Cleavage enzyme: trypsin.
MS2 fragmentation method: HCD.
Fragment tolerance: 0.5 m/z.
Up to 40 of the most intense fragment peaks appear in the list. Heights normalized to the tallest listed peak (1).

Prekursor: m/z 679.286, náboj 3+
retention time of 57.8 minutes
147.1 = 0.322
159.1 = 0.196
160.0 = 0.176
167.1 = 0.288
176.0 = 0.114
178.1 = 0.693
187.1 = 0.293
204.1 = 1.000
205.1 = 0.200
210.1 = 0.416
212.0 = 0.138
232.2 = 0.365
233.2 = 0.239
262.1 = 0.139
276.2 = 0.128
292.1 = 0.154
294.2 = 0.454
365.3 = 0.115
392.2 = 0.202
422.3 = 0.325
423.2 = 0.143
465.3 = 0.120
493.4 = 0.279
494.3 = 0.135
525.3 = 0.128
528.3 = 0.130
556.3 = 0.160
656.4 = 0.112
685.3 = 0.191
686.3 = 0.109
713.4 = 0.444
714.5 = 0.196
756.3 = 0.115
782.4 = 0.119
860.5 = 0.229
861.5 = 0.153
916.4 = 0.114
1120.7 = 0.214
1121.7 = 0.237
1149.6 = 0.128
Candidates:
  C[Carbamidomethyl]AC[Carbamidomethyl]SNH[Carbamidomethyl]EPYFGYAGAFK	60%
  C[Carbamidomethyl]AC[Carbamidomethyl]SNHE[Carbamidomethyl]PYFGYAGAFK	10%
Positional isomers that this scan does not fully resolve.
Precursor neutral mass: 2034.836 Da
Explained peaks for the first candidate:
147.1 y1
204.1 a2
232.2 b2
276.2 y2-18
294.2 y2
365.3 y3
392.2 b3
422.3 y4
493.4 y5
656.4 y6
713.4 y7
714.5 y7 13C
860.5 y8
861.5 y8 13C
916.4 b7
1120.7 y10